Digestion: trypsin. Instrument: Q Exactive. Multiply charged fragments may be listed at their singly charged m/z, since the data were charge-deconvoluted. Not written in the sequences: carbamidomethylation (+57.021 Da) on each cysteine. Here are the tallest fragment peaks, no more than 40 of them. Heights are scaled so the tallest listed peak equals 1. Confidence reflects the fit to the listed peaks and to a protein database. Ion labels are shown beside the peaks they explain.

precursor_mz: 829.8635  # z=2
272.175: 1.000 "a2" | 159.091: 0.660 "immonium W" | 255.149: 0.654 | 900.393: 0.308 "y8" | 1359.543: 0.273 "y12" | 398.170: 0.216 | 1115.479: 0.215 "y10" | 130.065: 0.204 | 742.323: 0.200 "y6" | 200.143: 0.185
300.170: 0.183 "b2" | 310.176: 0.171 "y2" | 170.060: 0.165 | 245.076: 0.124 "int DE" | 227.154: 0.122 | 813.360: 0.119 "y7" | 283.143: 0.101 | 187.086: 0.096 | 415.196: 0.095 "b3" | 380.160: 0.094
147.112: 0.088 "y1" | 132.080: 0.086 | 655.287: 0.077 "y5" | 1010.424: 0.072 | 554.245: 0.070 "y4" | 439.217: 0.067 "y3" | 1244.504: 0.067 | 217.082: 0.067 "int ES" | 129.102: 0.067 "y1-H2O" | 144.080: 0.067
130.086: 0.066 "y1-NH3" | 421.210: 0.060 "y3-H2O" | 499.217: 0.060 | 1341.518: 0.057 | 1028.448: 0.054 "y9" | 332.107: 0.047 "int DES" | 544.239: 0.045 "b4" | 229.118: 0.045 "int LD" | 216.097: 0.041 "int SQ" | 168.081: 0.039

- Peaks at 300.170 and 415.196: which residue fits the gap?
  The spacing comes out at 115.026. That corresponds to aspartate (D), residue mass 115.027.

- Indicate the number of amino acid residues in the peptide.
  The peptide has 14 residues.

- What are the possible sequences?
  WLDESQSASTDEYK, probability 99%

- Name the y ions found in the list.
  y1, y2, y3, y4, y5, y6, y7, y8, y9, y10 and y12.

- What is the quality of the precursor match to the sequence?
  With a calculated m/z of 829.8627, the error comes to +1.0 ppm.

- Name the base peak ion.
  The ion a2 accounts for m/z 272.175: the first 2 residues (WL), charge 1+, minus CO.